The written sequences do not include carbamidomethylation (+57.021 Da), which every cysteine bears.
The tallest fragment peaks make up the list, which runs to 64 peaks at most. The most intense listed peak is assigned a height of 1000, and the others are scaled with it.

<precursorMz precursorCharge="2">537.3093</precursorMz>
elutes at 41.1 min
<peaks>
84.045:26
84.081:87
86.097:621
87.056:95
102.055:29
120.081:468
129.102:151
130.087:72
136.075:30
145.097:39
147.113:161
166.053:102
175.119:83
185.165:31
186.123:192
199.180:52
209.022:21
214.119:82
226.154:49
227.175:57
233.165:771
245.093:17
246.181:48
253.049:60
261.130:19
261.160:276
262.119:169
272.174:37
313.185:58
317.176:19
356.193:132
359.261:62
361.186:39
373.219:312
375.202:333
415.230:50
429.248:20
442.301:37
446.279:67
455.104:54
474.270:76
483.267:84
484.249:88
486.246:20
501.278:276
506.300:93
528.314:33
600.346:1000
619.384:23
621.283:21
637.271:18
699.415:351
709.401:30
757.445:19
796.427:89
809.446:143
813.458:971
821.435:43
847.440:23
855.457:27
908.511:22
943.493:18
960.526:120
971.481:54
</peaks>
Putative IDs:
* LFNVVQPTR (prob. 0.99)
Modified residues: none
Molecular formula: C49H80N14O13
Theoretical neutral mass: 1072.6029 Da
Error: +1.0 ppm
Share of listed intensity explained: 78%
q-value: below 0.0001
Protein match: Pantoate--beta-alanine ligase (SMACR_03747, A0A8S8ZKS7)
Protein positions: 264-272
Stretches of unproven order: P7-T8
Explained peaks:
y1 175.119
y3 373.219
y4 501.278
y5 600.346
y6 699.415
y7 813.458
y8 960.526
b2 261.160
b3 375.202
b4 474.270
y3-NH3 356.193
y4-H2O 483.267
y4-NH3 484.249
y7-NH3 796.427
y8-NH3 943.493
a2 233.165
a4 446.279
int. NV-CO 186.123
int. NV 214.119
int. FN 262.119
int. NVV 313.185
int. FNV 361.186
imm Q-NH3 84.045
imm L/I 86.097
imm N 87.056
imm F 120.081

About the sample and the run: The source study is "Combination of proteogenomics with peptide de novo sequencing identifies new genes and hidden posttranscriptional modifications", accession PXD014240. Species sampled: Sordaria macrospora. Sample conditions: strain: R19027 (wild type); genotype: wild type; genome: PRJNA391581; material: mycelium; time: 7 days; medium: BMM liquid medium; method: trypsin digestion, pH 8. The enzyme used for digestion was trypsin.